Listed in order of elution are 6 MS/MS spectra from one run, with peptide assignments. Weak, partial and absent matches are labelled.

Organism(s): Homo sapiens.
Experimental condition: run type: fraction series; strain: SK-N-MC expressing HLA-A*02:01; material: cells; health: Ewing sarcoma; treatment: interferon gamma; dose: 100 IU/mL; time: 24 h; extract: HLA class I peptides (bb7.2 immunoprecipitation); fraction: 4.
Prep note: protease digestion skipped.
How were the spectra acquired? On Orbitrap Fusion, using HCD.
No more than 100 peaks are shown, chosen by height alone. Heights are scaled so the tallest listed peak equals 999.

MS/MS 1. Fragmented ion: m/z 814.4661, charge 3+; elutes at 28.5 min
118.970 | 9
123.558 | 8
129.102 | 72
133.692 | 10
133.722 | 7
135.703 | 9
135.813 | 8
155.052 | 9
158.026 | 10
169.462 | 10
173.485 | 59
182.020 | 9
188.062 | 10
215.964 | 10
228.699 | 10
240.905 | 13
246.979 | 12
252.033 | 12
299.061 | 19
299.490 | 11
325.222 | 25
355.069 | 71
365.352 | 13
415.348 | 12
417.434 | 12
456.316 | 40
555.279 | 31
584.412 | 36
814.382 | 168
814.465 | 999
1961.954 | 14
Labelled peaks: none made
Call: unassigned

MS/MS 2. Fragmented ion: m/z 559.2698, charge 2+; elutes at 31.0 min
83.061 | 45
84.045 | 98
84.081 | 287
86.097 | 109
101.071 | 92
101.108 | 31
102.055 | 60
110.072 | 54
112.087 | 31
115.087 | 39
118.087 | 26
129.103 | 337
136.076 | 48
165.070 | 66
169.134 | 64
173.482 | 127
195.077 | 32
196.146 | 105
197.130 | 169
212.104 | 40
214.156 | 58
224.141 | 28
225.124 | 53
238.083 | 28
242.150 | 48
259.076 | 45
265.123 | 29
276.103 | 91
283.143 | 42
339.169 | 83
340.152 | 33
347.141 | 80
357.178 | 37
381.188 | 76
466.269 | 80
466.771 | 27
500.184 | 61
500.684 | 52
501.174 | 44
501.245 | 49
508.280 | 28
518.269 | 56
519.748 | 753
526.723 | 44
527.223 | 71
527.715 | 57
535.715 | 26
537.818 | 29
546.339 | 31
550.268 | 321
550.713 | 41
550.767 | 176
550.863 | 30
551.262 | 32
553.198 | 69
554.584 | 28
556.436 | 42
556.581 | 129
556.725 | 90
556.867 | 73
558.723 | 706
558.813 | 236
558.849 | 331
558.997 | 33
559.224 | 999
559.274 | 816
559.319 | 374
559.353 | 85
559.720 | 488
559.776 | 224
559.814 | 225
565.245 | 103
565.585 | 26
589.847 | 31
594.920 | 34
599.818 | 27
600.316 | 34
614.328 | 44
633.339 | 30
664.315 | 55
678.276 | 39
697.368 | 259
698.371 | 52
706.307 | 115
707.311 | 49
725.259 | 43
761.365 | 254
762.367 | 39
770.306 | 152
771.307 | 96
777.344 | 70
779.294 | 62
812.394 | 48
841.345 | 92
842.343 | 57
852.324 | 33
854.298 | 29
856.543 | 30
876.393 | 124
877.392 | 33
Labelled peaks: 565.245 y(4), 664.315 y(5), 761.365 y(6), 381.188 y(6)++, 876.393 y(7), 242.150 b(2), 357.178 b(3), 501.245 y(4)-CH4SO, 600.316 y(5)-CH4SO, 697.368 y(6)-CH4SO, 812.394 y(7)-CH4SO, 224.141 b(2)-H2O, 225.124 b(2)-NH3, 339.169 b(3)-H2O, 340.152 b(3)-NH3, 101.071 a(1), 214.156 a(2), 550.268 precursor-H2O++, 559.274 precursor++, 84.045 imm. E-H2O, 86.097 imm. L/I, 102.055 imm. E, 112.087 imm. R-NH3, 550.767 precursor-H2O++ M+1, 698.371 y(6)-CH4SO M+1, 762.367 y(6) M+1, 877.392 y(7) M+1
Call: QLDPVNERM[Oxidation]
How sure: 95%
Mass error: +1.5 ppm
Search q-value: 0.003

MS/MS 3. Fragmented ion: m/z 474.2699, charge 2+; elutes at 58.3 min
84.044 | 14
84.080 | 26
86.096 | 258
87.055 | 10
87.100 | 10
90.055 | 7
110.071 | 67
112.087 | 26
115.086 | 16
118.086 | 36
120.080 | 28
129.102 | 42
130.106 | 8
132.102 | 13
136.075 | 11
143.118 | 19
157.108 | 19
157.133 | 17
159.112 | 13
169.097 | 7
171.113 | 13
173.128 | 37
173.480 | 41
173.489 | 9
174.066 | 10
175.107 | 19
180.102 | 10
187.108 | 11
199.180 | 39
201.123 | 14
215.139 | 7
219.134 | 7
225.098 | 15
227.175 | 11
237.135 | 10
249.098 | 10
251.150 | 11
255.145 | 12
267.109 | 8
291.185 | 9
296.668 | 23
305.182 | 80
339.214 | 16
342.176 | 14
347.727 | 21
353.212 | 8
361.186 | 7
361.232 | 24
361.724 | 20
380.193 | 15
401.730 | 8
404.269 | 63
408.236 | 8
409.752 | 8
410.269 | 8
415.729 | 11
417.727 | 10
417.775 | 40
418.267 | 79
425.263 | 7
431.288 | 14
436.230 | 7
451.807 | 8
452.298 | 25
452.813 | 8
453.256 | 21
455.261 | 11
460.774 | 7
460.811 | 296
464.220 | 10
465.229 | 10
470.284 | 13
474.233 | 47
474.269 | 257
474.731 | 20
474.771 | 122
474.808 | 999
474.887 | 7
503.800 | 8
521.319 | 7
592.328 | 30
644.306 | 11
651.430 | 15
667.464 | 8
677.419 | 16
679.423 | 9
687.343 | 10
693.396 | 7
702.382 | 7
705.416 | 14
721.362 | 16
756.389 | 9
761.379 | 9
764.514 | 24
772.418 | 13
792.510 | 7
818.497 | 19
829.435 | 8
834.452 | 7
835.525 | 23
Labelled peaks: 118.086 y(1), 255.145 y(2), 342.176 y(3), 455.261 y(4), 592.328 y(5), 296.668 y(5)++, 721.362 y(6), 361.186 y(6)++, 834.452 y(7), 417.727 y(7)++, 227.175 b(2), 693.396 b(6), 415.729 b(7)++, 237.135 y(2)-H2O, 199.180 a(2), 474.269 precursor++, 380.193 int LEH, 84.044 imm. E-H2O, 86.096 imm. L/I, 110.071 imm. H, 87.100 imm. L/I M+1, 474.771 precursor++ M+1
Call: LLEHLSHV
How sure: 98%
Mass error: +1.7 ppm
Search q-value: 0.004

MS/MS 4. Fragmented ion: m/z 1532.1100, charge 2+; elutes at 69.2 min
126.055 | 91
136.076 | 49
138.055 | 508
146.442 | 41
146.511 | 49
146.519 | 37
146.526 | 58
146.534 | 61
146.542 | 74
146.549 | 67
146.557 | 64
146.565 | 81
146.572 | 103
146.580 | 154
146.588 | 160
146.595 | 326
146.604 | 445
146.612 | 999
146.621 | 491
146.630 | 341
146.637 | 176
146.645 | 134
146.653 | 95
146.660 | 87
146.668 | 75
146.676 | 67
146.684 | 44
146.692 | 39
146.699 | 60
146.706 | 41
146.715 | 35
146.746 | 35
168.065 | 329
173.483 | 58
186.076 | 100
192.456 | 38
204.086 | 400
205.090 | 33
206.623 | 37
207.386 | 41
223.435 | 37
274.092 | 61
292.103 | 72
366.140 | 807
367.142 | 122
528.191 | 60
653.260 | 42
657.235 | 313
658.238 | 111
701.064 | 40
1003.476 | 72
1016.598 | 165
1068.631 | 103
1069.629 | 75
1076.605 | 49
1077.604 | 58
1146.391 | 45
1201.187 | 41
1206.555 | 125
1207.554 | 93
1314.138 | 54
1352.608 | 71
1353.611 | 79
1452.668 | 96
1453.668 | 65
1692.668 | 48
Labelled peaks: none made
Call: none found

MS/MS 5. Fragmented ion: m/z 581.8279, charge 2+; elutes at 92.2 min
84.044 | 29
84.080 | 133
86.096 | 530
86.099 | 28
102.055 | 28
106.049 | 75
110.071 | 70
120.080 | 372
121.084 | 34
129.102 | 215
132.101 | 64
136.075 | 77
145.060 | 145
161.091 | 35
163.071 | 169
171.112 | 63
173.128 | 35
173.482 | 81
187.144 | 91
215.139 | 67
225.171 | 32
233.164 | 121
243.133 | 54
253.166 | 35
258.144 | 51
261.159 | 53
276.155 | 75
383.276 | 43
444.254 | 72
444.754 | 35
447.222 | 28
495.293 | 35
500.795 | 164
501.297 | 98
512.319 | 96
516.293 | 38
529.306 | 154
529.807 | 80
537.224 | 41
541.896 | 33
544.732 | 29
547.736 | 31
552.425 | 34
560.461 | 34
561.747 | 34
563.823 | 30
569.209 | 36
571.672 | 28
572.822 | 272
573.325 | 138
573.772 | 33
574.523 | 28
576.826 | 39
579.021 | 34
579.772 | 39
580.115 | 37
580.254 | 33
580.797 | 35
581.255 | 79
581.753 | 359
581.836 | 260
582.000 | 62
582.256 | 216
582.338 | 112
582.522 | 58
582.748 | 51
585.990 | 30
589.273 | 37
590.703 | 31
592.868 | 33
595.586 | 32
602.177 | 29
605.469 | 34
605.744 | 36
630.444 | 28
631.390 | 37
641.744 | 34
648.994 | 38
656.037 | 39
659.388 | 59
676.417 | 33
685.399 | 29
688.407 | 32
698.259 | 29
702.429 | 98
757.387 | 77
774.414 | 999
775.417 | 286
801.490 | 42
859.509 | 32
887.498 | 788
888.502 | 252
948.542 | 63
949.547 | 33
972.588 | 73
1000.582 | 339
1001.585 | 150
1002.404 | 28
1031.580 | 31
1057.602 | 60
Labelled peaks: 106.049 y(1), 163.071 y(2), 276.155 y(3), 383.276 b(3), 512.319 b(4), 659.388 b(5), 774.414 b(6), 887.498 b(7), 444.254 b(7)++, 1000.582 b(8), 500.795 b(8)++, 1057.602 b(9), 529.306 b(9)++, 145.060 y(2)-H2O, 258.144 y(3)-H2O, 253.166 b(2)-NH3, 495.293 b(4)-NH3, 757.387 b(6)-NH3, 631.390 a(5), 859.509 a(7), 972.588 a(8), 572.822 precursor-H2O++, 171.112 int LG, 215.139 int IE-CO, 243.133 int IE, 84.044 imm. E-H2O, 86.096 imm. L/I, 102.055 imm. E, 120.080 imm. F, 121.084 imm. F M+1, 444.754 b(7)++ M+1, 501.297 b(8)++ M+1, 529.807 b(9)++ M+1, 573.325 precursor-H2O++ M+1, 775.417 b(6) M+1, 888.502 b(7) M+1, 1001.585 b(8) M+1
Call: RLIEFDILGS
How sure: 95%
Mass error: +1.6 ppm
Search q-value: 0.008

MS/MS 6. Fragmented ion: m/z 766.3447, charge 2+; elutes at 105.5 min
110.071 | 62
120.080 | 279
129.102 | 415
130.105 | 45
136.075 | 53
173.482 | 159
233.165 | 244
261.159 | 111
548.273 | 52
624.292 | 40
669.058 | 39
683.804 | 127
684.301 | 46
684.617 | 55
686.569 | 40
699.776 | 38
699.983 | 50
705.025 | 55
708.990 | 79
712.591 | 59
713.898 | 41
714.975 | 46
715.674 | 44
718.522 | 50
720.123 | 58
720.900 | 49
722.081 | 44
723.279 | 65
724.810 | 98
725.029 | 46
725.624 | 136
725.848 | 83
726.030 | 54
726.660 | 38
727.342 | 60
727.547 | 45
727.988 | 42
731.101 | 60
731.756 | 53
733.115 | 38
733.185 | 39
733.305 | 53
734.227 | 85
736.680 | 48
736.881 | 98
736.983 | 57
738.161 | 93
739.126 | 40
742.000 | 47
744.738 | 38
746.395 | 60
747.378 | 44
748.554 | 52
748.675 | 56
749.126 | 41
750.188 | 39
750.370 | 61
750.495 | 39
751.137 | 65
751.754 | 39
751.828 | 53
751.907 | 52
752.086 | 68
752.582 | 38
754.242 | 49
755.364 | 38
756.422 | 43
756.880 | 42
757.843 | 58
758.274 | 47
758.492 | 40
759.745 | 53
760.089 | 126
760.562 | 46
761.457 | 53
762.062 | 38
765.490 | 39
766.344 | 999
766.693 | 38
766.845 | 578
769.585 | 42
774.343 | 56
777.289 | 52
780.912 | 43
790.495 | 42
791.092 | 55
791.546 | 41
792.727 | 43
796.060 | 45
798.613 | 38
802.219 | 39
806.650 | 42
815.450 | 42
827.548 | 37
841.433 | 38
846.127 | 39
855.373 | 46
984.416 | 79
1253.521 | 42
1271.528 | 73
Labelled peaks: none made
Call: not identified